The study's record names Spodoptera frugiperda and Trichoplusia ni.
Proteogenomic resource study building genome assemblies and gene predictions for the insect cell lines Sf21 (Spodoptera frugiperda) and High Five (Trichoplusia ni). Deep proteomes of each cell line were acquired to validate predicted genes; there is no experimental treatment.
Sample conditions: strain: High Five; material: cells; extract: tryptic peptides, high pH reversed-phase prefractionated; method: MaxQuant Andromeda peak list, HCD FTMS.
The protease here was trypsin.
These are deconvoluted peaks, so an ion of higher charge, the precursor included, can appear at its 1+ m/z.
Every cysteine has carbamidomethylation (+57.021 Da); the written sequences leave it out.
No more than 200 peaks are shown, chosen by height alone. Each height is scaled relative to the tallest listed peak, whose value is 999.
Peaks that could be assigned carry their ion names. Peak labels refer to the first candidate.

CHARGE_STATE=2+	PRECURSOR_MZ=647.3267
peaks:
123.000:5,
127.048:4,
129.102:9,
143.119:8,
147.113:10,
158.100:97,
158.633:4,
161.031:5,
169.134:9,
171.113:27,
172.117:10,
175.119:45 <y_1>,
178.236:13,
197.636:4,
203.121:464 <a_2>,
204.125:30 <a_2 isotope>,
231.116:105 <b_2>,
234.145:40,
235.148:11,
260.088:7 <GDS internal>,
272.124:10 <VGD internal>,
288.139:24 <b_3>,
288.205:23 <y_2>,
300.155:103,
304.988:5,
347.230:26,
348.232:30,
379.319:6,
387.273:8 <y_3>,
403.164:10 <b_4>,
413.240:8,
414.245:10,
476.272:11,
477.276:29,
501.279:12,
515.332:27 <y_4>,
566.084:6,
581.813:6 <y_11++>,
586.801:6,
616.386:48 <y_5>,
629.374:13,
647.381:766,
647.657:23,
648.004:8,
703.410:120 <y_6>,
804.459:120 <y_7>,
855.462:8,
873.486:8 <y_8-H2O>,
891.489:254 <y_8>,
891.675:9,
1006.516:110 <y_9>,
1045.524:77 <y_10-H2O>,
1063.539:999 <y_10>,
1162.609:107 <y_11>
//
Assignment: MVGDSTSTQVLR - 0.99
Modified residues: none
Precursor mass error: -0.5 ppm
Intensity explained: 66%
Backbone bonds with an ion: 11 of 11
Observed mass: 1292.639 Da
Order not fixed by the main ion series: none